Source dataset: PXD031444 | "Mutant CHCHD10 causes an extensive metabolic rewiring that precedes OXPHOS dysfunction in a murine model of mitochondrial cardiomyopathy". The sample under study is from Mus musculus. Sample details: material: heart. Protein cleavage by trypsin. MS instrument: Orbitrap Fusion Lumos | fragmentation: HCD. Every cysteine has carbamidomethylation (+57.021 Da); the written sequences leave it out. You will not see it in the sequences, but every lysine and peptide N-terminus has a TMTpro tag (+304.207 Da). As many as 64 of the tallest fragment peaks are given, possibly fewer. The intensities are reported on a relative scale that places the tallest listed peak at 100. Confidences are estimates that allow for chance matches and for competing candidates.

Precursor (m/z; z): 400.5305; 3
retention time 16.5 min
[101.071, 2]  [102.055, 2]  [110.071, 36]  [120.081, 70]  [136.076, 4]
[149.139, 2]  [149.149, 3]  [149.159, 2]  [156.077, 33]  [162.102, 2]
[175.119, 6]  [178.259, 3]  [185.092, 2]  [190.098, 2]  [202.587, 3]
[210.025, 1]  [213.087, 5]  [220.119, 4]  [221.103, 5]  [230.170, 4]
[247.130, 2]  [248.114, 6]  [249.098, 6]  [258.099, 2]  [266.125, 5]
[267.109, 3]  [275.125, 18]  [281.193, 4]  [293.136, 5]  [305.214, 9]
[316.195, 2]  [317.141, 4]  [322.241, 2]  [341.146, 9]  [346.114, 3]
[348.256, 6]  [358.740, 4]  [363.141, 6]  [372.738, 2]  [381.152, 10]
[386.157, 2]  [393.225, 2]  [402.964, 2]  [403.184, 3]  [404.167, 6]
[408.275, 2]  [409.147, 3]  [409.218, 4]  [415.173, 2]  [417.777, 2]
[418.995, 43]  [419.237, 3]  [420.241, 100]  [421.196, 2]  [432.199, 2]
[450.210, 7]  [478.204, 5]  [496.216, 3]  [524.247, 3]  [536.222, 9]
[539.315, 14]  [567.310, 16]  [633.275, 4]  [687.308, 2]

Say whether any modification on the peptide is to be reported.
The answer is no.

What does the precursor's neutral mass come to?
1198.570 Da, which is the difference m/z − 1.00728 multiplied by 3.

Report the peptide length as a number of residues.
7 amino acid residues.

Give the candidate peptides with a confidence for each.
  DFPDQHH | 0.99

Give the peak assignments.
156.077: y1; 293.136: y2; 421.196: y3; 536.222: y4; 633.275: y5; 317.141: y5 2+; 420.241: b1; 567.310: b2; 275.125: y2-H2O; 403.184: y3-H2O; 404.167: y3-NH3; 202.587: y3-NH3 2+; 539.315: a2; 185.092: internal-PD-CO; 213.087: internal-PD; 266.125: internal-QH; 341.146: internal-PDQ; 381.152: internal-DQH; 478.204: internal-PDQH; 101.071: imm(Q); 110.071: imm(H); 120.081: imm(F); 305.214: intact tag

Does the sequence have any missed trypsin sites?
Count: 0.